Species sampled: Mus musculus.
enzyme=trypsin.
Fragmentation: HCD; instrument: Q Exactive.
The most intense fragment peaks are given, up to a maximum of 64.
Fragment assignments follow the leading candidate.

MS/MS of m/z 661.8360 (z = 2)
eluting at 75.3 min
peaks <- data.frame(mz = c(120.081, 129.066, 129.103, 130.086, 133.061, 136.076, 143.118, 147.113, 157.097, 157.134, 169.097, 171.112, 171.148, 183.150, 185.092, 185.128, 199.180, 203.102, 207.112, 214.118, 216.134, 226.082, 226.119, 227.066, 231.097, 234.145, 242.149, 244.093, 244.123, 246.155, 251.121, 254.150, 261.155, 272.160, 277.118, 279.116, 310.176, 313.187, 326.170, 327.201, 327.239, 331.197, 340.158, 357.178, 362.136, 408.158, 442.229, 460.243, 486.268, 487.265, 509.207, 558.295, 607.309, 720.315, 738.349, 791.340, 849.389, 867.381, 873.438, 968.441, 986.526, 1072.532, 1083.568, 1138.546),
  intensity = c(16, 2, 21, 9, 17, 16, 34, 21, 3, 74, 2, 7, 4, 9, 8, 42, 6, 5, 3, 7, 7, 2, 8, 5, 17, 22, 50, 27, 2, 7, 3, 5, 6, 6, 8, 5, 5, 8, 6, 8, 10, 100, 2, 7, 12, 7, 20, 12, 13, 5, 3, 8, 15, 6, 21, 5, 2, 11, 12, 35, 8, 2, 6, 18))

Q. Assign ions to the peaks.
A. imm. F (120.08) | y1-H2O (129.10) | y1-NH3 (130.09) | LG-CO internal (143.12) | y1 (147.11) | PS-CO internal (157.10) | a2 (157.13) | LG internal (171.11) | PS internal (185.09) | b2 (185.13) | TE-CO internal (203.10) | y2-H2O (216.13) | TE internal (231.10) | y2 (234.15) | b3 (242.15) | MF-CO internal (251.12) | GIT-H2O internal (254.15) | GIT internal (272.16) | FE internal (277.12) | MF internal (279.12) | y3-H2O (313.19) | y3 (331.20) | TEM internal (362.14) | EMF internal (408.16) | y4-H2O (442.23) | y4 (460.24) | TEMF internal (509.21) | y5 (607.31) | y6 (738.35) | y7-H2O (849.39) | y8 (968.44) | y10 (1138.55)

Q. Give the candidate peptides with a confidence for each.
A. ALGITEMFEPSK - secure

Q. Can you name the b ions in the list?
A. b2 and b3.

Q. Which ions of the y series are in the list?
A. y1, y2, y3, y4, y5, y6, y8 and y10.